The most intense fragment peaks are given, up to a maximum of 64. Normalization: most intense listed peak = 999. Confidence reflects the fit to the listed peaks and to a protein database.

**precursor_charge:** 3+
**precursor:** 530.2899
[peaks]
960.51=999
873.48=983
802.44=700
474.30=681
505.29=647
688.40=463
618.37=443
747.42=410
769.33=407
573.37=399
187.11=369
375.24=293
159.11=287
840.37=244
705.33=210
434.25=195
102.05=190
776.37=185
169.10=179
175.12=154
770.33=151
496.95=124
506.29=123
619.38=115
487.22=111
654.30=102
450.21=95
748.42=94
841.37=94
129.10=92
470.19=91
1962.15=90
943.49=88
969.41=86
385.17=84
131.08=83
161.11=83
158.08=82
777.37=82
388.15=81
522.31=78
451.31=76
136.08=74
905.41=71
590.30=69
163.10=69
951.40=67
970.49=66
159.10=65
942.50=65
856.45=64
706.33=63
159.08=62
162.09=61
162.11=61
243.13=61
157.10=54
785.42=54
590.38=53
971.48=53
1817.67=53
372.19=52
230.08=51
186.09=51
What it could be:
#1 [iTRAQ8plex]-SILSHES[Phospho]K[iTRAQ8plex], probable, 95%
Elemental formula: C52[13C]14H114N17[15N]2O23P
Calculated monoisotopic mass: 1587.8483 Da
Mass error: -0.3 ppm
Bonds covered: 3 of 7
Measured neutral mass: 1587.848 Da
Order taken from the database: S1-I2, L3-S4, E6-K8
Labelled peaks: 434.25 -> y1-NH3 or y4-NH3^2+, 487.22 -> b2-H2O, 505.29 -> b2, 506.29 -> b2 isotope, 618.37 -> y2 or b3, 705.33 -> b4, 706.33 -> b4 isotope, 747.42 -> y3, 748.42 -> y3 isotope, 873.48 -> y5-H3PO4

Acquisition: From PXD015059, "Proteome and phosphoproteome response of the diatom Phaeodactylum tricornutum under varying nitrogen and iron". This one is from Phaeodactylum tricornutum. Sample details: material: cells; fraction: fraction 4. Instrument: LTQ Orbitrap Velos. Expect fragment mass errors of up to 0.5 m/z.